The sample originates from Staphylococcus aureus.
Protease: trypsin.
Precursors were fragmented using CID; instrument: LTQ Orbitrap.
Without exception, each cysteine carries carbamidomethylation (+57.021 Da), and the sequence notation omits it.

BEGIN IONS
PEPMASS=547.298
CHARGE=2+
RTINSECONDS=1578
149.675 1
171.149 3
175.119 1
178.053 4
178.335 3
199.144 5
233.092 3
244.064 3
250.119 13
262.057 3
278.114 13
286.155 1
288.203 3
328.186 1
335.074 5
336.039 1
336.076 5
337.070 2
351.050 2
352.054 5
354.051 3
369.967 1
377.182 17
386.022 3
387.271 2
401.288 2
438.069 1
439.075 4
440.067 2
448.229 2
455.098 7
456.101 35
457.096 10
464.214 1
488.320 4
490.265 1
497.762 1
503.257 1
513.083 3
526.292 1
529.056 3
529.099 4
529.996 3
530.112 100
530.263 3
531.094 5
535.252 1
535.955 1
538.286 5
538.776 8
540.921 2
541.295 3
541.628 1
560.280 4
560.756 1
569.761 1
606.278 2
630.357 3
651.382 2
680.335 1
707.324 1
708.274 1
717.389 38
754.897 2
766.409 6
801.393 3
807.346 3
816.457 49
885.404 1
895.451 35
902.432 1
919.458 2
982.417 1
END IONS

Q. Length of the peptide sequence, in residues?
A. Residue count: 9.

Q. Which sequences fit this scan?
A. VVEDYTVLR (high, 99%)

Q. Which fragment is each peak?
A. 171.149 a2, 175.119 y1, 199.144 b2, 288.203 y2, 328.186 b3, 387.271 y3, 448.229 y7^2+, 488.320 y4, 497.762 y8^2+, 606.278 b5, 651.382 y5, 707.324 b6, 766.409 y6, 895.451 y7